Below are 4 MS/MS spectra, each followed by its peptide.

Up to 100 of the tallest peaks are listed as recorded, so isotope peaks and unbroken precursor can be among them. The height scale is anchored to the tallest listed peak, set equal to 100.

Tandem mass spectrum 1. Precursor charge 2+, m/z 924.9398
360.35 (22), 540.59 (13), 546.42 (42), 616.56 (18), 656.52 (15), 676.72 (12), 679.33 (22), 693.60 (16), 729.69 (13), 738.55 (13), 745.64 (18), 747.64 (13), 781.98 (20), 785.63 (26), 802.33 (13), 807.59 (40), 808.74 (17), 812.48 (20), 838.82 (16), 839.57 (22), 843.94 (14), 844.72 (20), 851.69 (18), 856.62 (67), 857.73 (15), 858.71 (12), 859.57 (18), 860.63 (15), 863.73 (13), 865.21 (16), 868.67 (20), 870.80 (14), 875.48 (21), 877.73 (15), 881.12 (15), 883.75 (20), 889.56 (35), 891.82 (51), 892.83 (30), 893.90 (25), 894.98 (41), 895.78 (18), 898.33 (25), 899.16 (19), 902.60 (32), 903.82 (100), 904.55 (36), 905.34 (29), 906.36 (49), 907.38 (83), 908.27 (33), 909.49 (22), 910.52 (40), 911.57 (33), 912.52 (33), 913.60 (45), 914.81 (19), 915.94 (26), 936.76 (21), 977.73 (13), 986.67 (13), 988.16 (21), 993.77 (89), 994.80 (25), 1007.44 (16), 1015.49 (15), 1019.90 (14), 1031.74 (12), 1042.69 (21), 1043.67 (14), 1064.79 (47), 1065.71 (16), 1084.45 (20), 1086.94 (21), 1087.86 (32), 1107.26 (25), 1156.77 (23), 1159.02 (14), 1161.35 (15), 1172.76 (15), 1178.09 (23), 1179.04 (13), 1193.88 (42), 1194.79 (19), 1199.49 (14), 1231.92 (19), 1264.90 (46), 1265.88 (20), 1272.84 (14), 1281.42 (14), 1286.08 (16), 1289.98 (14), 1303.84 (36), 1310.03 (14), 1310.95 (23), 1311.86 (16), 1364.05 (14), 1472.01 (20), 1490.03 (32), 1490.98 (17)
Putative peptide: GLDAEVAEAGENFSVGQR, 99%
Mods: none; Bonds covered: 10 of 17
Peak identities:
| m/z | ion |
|---|---|
| 360.35 | y3+ |
| 546.42 | y5+ |
| 656.52 | b7+ |
| 693.60 | y6+ |
| 785.63 | b8+ |
| 807.59 | y7+ |
| 808.74 | y7+ isotope |
| 856.62 | b9+ |
| 857.73 | b9+ isotope |
| 913.60 | b10+ |
| 936.76 | y8+ |
| 993.77 | y9+ |
| 994.80 | y9+ isotope |
| 1042.69 | b11+ |
| 1043.67 | b11+ isotope |
| 1064.79 | y10+ |
| 1065.71 | y10+ isotope |
| 1156.77 | b12+ |
| 1193.88 | y11+ |
| 1194.79 | y11+ isotope |
| 1264.90 | y12+ |
| 1265.88 | y12+ isotope |
| 1303.84 | b13+ |
| 1364.05 | y13+ |
| 1472.01 | b15-H2O+ |
| 1490.03 | b15+ |
| 1490.98 | b15+ isotope |

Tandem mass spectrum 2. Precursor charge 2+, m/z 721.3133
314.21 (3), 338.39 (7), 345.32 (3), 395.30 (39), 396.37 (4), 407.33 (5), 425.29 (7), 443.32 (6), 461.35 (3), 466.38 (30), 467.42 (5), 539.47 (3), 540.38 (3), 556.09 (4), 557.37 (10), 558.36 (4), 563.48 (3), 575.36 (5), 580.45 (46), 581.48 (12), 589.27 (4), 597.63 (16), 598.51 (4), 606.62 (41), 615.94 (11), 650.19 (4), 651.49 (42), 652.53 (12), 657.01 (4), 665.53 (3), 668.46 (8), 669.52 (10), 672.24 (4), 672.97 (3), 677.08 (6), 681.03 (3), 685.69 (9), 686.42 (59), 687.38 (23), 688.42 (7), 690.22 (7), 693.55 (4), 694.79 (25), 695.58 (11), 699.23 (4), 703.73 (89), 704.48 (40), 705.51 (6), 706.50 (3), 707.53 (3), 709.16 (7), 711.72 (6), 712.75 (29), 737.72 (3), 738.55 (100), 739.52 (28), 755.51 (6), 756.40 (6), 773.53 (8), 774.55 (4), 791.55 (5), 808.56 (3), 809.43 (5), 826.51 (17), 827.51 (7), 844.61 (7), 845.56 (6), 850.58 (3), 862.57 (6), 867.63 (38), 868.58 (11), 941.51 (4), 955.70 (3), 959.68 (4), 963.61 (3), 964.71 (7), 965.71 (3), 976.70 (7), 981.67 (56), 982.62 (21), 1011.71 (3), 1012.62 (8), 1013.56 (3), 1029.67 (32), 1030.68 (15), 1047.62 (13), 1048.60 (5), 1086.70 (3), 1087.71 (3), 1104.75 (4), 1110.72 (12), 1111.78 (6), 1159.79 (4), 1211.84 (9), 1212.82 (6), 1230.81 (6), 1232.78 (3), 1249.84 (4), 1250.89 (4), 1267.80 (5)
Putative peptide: ETTENESANAGYR, 99%
Mods: none; Bonds covered: 11 of 12; Protein's organism: Selaginella moellendorffii
Peak identities:
| m/z | ion |
|---|---|
| 314.21 | b3-H2O+ |
| 338.39 | y2+ |
| 395.30 | y3+ |
| 396.37 | y3+ isotope |
| 443.32 | b4-H2O+ |
| 461.35 | b4+ |
| 466.38 | y4+ |
| 467.42 | y4+ isotope |
| 557.37 | b5-H2O+ |
| 563.48 | y5-NH3+ |
| 575.36 | b5+ |
| 580.45 | y5+ |
| 581.48 | y5+ isotope |
| 597.63 | y11-H2O++ |
| 606.62 | y11++ |
| 651.49 | y6+ |
| 652.53 | y6+ isotope |
| 686.42 | b6-H2O+ |
| 712.75 | prec-H2O++ |
| 738.55 | y7+ |
| 739.52 | y7+ isotope |
| 773.53 | b7-H2O+ |
| 791.55 | b7+ |
| 850.58 | y8-NH3+ |
| 862.57 | b8+ |
| 867.63 | y8+ |
| 868.58 | y8+ isotope |
| 963.61 | y9-H2O+ |
| 976.70 | b9+ |
| 981.67 | y9+ |
| 982.62 | y9+ isotope |
| 1029.67 | b10-H2O+ |
| 1030.68 | b10-H2O+ isotope |
| 1047.62 | b10+ |
| 1048.60 | b10+ isotope |
| 1086.70 | b11-H2O+ |
| 1104.75 | b11+ |
| 1110.72 | y10+ |
| 1111.78 | y10+ isotope |
| 1211.84 | y11+ |
| 1212.82 | y11+ isotope |
| 1267.80 | b12+ |

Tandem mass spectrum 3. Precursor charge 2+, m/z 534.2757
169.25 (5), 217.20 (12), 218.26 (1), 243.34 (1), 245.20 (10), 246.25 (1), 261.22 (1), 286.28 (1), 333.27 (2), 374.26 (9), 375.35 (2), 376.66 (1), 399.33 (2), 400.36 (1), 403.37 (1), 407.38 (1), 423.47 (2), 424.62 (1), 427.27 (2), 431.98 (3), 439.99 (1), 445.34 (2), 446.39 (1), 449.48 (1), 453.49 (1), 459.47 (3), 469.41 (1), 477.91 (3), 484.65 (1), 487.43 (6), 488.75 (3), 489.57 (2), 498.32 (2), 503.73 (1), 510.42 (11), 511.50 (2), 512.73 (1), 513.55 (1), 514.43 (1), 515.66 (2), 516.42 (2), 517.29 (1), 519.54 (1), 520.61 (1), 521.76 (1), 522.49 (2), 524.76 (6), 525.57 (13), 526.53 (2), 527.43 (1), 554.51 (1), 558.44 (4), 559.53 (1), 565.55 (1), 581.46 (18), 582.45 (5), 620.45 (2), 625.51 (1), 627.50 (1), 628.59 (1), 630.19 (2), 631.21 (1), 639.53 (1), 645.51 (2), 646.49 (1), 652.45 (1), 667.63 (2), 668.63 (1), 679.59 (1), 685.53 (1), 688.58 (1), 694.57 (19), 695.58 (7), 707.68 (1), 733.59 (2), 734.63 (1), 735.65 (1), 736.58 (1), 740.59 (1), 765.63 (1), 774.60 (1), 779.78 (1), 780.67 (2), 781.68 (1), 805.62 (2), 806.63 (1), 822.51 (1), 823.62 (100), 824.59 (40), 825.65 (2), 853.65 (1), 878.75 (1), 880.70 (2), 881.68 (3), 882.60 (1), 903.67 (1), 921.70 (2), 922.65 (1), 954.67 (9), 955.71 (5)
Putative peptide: IMEIASFEK, 99%
Mods: none; Bonds covered: 7 of 8; Protein's organism: Selaginella moellendorffii
Peak identities:
| m/z | ion |
|---|---|
| 217.20 | a2+ |
| 245.20 | b2+ |
| 374.26 | b3+ |
| 375.35 | b3+ isotope |
| 423.47 | y3+ |
| 459.47 | a4+ |
| 477.91 | y8++ |
| 487.43 | b4+ |
| 510.42 | y4+ |
| 511.50 | y4+ isotope |
| 525.57 | prec-H2O++ |
| 558.44 | b5+ |
| 559.53 | b5+ isotope |
| 581.46 | y5+ |
| 582.45 | y5+ isotope |
| 645.51 | b6+ |
| 646.49 | b6+ isotope |
| 694.57 | y6+ |
| 695.58 | y6+ isotope |
| 823.62 | y7+ |
| 824.59 | y7+ isotope |
| 921.70 | b8+ |
| 922.65 | b8+ isotope |
| 954.67 | y8+ |
| 955.71 | y8+ isotope |

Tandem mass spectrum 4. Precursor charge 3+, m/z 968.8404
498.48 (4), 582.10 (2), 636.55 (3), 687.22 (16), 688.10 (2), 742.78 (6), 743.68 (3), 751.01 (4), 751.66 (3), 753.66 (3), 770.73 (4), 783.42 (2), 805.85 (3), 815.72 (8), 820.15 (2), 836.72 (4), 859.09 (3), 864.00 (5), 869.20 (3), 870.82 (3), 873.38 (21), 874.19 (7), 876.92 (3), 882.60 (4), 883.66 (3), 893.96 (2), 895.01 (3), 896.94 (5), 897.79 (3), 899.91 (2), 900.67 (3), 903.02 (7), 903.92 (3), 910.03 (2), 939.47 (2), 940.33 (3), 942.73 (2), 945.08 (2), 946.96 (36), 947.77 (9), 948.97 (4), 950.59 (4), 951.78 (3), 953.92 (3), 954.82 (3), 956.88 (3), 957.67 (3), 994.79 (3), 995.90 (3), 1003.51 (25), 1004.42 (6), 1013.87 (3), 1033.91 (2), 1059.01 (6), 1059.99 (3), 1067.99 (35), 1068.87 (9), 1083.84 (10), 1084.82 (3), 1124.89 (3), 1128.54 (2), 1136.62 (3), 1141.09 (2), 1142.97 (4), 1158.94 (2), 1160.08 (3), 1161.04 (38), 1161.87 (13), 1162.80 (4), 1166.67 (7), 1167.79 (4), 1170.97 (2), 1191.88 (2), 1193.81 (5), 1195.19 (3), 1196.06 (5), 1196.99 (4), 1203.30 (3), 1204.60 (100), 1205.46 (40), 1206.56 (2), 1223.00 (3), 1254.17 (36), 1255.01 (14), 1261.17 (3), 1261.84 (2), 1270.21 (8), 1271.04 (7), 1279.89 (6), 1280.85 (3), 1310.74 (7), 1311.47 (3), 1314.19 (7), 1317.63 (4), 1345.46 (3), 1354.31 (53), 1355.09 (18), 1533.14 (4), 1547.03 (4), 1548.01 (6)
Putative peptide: VVSLVSWELFDEQPLEYKDEILPR, 99%
Mods: none; Bonds covered: 6 of 23; Protein's organism: Selaginella moellendorffii
Peak identities:
| m/z | ion |
|---|---|
| 687.22 | y11++ |
| 815.72 | y13++ or b14++ |
| 873.38 | y14++ |
| 946.96 | y15++ |
| 1003.51 | y16++ |
| 1067.99 | y17++ |
| 1161.04 | y18++ |

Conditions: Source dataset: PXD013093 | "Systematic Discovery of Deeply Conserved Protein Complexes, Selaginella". Taxon: Selaginella moellendorffii. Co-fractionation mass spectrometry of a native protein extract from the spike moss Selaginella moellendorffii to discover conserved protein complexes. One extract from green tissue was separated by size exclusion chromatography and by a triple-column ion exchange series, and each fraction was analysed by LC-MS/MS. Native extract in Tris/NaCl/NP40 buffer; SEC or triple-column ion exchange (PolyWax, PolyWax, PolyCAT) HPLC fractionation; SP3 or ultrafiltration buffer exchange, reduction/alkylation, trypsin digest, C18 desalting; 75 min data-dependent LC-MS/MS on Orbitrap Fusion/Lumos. Enzyme: trypsin. Mass spectrometer: Orbitrap Fusion Lumos. Fragment tolerance: 0.5 m/z.